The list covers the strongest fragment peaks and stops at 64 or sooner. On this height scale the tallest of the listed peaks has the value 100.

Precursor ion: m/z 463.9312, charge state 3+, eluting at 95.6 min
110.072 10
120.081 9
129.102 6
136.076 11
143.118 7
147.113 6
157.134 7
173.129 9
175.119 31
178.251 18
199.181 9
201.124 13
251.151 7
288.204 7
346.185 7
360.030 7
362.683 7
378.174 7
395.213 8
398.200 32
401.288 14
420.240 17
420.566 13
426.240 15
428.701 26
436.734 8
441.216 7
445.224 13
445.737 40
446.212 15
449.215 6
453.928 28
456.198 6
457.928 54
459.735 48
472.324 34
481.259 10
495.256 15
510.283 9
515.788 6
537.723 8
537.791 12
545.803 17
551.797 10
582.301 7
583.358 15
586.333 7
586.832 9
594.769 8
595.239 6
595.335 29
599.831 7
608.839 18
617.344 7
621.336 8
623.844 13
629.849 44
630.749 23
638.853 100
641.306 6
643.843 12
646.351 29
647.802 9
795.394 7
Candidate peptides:
* LSVAPLLGEAIIR plus a calcium ion in place of two protons (+37.947 Da), site not determined	fairly confident, 90%
Fragment assignments: 638.853 y12^2 | 457.928 prec-18^3 | 629.849 y12-18^2 | 472.324 y4 | 175.119 y1 | 595.335 y11^2 | 545.803 y10^2 | 426.240 y12^3 | 401.288 y3 | 201.124 b2 | 510.283 y9^2 | 586.832 y11-18^2+i | 173.129 a2 | 586.333 y11-18^2 | 288.204 y2

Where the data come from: This one is from Moorella thermoacetica ATCC 39073. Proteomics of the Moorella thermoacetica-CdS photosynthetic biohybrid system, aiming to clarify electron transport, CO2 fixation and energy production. Recorded for this sample: strain: ATCC 39073. Cleaved with trypsin. Fragmentation by HCD; spectra measured on Orbitrap Fusion Lumos.